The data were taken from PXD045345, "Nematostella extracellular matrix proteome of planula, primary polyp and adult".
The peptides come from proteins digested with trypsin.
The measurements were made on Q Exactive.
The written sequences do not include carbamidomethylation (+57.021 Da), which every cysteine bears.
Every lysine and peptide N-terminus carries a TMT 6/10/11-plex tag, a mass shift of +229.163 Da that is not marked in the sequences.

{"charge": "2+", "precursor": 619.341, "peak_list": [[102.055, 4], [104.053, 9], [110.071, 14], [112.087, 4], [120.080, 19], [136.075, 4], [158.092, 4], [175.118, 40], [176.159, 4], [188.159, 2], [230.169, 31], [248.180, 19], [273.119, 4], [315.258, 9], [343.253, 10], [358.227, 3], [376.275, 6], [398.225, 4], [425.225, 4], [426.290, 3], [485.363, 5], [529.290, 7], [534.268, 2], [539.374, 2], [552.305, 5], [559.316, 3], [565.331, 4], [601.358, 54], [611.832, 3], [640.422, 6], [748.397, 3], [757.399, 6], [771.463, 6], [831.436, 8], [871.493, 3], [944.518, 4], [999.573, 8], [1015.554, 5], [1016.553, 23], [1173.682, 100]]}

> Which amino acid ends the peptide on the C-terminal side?
It is arginine (R).

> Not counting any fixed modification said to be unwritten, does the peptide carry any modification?
Yes. Present: oxidation on M2.

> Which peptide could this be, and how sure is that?
LM[Oxidation]ITMLDR - 0.99

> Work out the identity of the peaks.
ion	m/z
y1	175.12
whole tag	230.17
b1	343.25
Imm-M	104.05
a1	315.26
y7-CH4SO	831.44
b7-CH4SO	999.57
b4-CH4SO	640.42
b5-CH4SO	771.46
y2-NH3	273.12
y1-NH3	158.09
Imm-R-NH3	112.09
b2-CH4SO	426.29
y6	748.40
b3-CH4SO	539.37
y4	534.27

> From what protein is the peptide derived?
EF-hand domain-containing protein (NEMVEDRAFT_v1g81972, A7RI54), residues 46 to 53.